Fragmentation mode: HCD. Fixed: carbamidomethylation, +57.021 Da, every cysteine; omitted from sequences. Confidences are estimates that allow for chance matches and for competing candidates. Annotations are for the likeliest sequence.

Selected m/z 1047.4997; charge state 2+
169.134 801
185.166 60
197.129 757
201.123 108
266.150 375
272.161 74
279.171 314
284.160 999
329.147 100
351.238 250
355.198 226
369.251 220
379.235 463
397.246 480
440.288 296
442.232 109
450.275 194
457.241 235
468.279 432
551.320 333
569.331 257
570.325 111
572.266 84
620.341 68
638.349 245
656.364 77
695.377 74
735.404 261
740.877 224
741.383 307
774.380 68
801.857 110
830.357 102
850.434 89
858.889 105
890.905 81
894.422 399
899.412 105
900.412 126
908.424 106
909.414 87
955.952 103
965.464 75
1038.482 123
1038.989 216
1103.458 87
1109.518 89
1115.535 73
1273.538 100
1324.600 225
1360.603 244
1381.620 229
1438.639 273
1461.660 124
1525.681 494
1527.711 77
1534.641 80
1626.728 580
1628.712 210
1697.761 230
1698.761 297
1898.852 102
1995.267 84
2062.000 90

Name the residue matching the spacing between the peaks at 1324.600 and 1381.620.
That is a gap of 57.020, so it matches glycine (G) (residue mass 57.021).

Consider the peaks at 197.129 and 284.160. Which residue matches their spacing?
For a gap of 87.031, the match is serine (S), with residue mass 87.032.

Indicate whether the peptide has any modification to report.
No modifications to list.

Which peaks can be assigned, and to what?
{"279.171": "y2 +LF", "735.404": "y7", "850.434": "y8 +D", "1324.600": "y12", "1381.620": "y13 +G", "1438.639": "y14 +G", "1525.681": "y15 +S", "1626.728": "y16 +T", "1697.761": "y17 +A", "197.129": "b2 +PV", "284.160": "b3 +S", "397.246": "b4 +L", "468.279": "b5 +A", "569.331": "b6 +T", "656.364": "b7 +S", "1115.535": "b12", "801.857": "b16 2+", "830.357": "b17 2+ +G", "858.889": "b18 2+ +G", "908.424": "b19 2+ +V", "266.150": "b3-H2O", "379.235": "b4-H2O", "450.275": "b5-H2O", "551.320": "b6-H2O", "638.349": "b7-H2O", "695.377": "b8-H2O", "1698.761": "b18-H2O", "899.412": "b19-H2O 2+", "955.952": "b20-H2O 2+", "169.134": "a2", "369.251": "a4", "440.288": "a5", "1038.482": "precursor-H2O 2+", "1038.989": "precursor-NH3 2+", "201.123": "internal SL", "272.161": "internal SLA", "329.147": "internal DGGV"}

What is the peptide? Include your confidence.
PVSLATSGGSEEEDKDGGVLF
Match probability: 99%

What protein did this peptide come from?
Tubulinyl-Tyr carboxypeptidase 2 (VASH2, Q86V25), residues 29 to 49.

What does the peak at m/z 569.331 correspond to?
Ion: b6. m/z: 569.331. Corresponds to the first 6 residues (PVSLAT), charge 1+.